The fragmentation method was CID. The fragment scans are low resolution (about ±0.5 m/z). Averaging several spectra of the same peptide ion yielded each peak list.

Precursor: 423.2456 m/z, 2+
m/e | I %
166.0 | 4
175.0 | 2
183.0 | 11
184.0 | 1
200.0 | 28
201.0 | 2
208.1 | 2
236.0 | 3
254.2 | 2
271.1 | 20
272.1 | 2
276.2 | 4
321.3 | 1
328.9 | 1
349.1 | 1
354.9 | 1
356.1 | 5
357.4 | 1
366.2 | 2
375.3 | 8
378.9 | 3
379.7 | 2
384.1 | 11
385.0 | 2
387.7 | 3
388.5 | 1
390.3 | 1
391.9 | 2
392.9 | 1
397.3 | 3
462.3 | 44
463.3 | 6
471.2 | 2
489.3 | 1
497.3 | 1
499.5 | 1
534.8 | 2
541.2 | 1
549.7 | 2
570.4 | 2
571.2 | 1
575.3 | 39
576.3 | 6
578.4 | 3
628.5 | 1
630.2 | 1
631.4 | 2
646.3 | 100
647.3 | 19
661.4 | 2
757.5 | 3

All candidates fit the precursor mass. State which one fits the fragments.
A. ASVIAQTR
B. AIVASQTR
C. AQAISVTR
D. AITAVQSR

C fits best. Matched b and y fragment ions: 4 for A, 6 for B, 12 for C and 6 for D.

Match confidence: very strong
Marked peaks: 646.3: y6, 462.3: y4, 575.3: y5, 200.0: b2, 271.1: b3, 647.3: y6 M+1, 183.0: b2-NH3, 384.1: b4, 375.3: y3, 576.3: y5 M+1, 463.3: y4 M+1, 356.1: a4, 276.2: y2, 757.5: y7-NH3, 387.7: y7(2+), 175.0: y1, 471.2: b5, 254.2: b3-NH3, 385.0: b4 M+1